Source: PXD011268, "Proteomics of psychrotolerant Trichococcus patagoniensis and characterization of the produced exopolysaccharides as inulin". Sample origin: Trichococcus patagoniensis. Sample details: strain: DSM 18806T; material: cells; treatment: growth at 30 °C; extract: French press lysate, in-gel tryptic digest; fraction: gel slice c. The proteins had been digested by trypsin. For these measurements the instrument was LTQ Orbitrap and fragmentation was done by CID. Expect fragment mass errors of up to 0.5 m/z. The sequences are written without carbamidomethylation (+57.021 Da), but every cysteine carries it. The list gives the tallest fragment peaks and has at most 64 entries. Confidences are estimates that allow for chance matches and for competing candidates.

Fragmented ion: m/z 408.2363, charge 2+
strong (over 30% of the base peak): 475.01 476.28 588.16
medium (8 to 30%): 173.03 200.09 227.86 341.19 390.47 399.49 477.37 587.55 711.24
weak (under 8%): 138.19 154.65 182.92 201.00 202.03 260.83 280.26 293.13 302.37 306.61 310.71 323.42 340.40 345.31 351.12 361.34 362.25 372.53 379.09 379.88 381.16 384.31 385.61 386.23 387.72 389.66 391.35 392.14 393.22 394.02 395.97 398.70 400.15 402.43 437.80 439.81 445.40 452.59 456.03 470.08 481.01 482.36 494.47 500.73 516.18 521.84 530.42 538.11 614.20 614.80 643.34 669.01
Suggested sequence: NLIEQAK
Certainty: good, 95%
Modified residues: none
Theoretical neutral mass: 814.4549 Da
Explained intensity: 39%
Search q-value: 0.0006
From protein: 3-methyl-2-oxobutanoate hydroxymethyltransferase (panB, A0A2T5IRD2)
Location: 167-173
Order not shown by the fragments: N1-L2, Q5-K7
Annotated peaks: {"a2 or y2-H2O": 200.09, "b2": 227.86, "b3": 341.19, "b4": 470.08, "y4": 475.01, "y5": 588.16}